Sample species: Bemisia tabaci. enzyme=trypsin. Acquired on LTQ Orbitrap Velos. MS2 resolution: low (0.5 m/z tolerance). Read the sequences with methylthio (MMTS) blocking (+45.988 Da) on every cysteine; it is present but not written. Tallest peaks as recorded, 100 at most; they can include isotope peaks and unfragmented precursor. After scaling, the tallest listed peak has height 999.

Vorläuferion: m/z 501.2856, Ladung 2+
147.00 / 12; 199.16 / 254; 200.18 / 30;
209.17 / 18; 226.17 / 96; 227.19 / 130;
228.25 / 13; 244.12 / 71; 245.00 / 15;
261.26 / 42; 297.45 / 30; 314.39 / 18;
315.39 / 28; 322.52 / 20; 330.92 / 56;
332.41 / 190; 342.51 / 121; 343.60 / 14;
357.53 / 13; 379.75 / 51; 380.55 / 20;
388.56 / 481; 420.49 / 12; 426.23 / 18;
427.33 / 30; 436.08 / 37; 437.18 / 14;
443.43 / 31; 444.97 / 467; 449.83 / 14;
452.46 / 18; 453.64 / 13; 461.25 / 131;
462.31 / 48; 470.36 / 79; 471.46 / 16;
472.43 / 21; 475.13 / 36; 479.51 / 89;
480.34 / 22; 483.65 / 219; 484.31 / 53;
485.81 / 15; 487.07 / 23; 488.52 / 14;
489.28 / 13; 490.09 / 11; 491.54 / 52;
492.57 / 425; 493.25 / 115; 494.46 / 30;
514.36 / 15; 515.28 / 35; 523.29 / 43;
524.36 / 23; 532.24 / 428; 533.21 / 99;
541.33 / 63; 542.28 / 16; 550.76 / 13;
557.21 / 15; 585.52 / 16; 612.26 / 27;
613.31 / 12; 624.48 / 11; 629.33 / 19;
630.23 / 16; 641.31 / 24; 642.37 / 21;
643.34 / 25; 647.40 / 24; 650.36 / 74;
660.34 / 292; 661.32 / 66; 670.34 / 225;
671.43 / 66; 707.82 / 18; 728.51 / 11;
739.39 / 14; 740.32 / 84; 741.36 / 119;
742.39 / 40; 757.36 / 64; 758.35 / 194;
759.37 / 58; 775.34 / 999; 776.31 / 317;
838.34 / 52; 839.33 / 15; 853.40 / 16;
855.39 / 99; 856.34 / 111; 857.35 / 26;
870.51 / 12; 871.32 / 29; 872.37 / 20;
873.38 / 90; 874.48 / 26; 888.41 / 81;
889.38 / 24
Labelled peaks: y2 at 261.26; y4 at 461.25; y5 at 532.24; y6 at 660.34; y7 at 775.34; y7^2 at 388.56; y8 at 888.41; y8^2 at 444.97; b2 at 227.19; b4 at 470.36; b5 at 541.33; b6 at 670.34; b7 at 741.36; b8 at 855.39; y2-NH3 at 244.12; y5-NH3 at 515.28; y6-NH3 at 643.34; y7-H2O at 757.36; y7-NH3 at 758.35; b5-H2O at 523.29; b8-NH3 at 838.34; a2 at 199.16; precursor-H2O^2 at 492.57; precursor-NH3^2 at 493.25; y4 M+1 at 462.31; b4 M+1 at 471.46; y5 M+1 at 533.21; b5 M+1 at 542.28; y6 M+1 at 661.32; b6 M+1 at 671.43; b7 M+1 at 742.39; y7-NH3 M+1 at 759.37; y7 M+1 at 776.31; b8-NH3 M+1 at 839.33; y8 M+1 at 889.38
Top candidate: LLDKAEANK 0.99
PTMs: none
Formula: C43H76N12O15
Precursor error: +1.3 ppm
Share of listed intensity explained: 71%
Backbone bonds with an ion: 8 of 8
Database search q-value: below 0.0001
Protein: Phosphoglycerate kinase (BEMITA_LOCUS3246, A0A7S5HFZ0)
Residues: 267-275
Stretches of unproven order: none